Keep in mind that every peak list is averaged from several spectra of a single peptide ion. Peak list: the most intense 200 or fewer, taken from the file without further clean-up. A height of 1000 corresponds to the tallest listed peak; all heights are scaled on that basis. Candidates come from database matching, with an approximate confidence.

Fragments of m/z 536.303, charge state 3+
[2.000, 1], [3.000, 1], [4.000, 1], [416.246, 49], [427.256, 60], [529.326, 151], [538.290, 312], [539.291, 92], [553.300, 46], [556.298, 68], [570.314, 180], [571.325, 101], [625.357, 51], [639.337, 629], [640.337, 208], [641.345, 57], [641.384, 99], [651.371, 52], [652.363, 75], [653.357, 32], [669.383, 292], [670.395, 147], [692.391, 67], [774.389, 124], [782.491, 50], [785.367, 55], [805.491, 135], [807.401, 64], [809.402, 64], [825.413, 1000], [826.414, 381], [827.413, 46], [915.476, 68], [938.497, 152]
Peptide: TLLQNVIWTSLYR (confidence 90%)
Mods: none
Calculated monoisotopic mass: 1605.8879 Da
Intensity explained: 80%
Cleavages seen: 5 of 12
Assignments: 538.29 = y4; 539.29 = y4 iso1; 570.31 = b5; 571.33 = b5 iso1; 639.34 = y5; 640.34 = y5 iso1; 641.35 = y5 iso2; 641.38 = a6; 651.37 = b6-H2O; 652.36 = b6-NH3; 653.36 = b6-NH3 iso1; 669.38 = b6; 670.40 = b6 iso1; 807.40 = y6-H2O; 825.41 = y6; 826.41 = y6 iso1; 827.41 = y6 iso2; 938.50 = y7

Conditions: Sample: Zea mays. Ion dissociation was performed by CID.